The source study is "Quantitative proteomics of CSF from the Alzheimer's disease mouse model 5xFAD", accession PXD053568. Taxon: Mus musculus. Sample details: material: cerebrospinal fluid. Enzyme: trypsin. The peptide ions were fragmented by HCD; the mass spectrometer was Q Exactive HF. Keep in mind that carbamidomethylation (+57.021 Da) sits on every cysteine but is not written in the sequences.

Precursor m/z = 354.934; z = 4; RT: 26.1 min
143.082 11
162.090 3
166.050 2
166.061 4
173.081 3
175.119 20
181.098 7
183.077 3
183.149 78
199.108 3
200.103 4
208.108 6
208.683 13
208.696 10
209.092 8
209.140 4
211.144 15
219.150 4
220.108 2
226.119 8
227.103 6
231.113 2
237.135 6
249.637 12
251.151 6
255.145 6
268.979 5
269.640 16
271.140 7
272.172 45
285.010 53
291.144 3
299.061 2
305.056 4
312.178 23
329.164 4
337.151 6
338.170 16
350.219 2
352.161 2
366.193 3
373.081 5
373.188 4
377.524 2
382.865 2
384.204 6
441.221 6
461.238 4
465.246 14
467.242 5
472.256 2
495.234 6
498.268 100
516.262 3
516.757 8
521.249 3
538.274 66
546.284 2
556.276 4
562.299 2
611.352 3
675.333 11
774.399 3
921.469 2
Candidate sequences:
1. AAQPQFVHPEHR	confident
PTMs: none
Theoretical neutral mass: 1415.7058 Da
Share of listed intensity explained: 31%
Bonds covered: 9 of 11
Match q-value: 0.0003
Source protein: Calsyntenin-1 (Clstn1, Q9EPL2)
Taxon: Mus musculus
Specificity: one end was not made by the enzyme
Residues whose order the peaks leave open: P4-Q5
Peak assignments: {"y4": 538.274, "y2": 312.178, "y1": 175.119, "y5^2+": 338.170, "y4^2+": 269.640, "y5": 675.333, "b2": 143.082, "y8-NH3^2+": 516.757, "b3": 271.140, "y3": 441.221, "internal FVH": 384.204, "y7^2+": 461.238, "y5-H2O^2+": 329.164, "internal PQF": 373.188, "y8-H2O^2+": 516.262, "y4-NH3": 521.249, "y6": 774.399, "y7": 921.469, "y9^3+": 382.865, "internal PQFV": 472.256}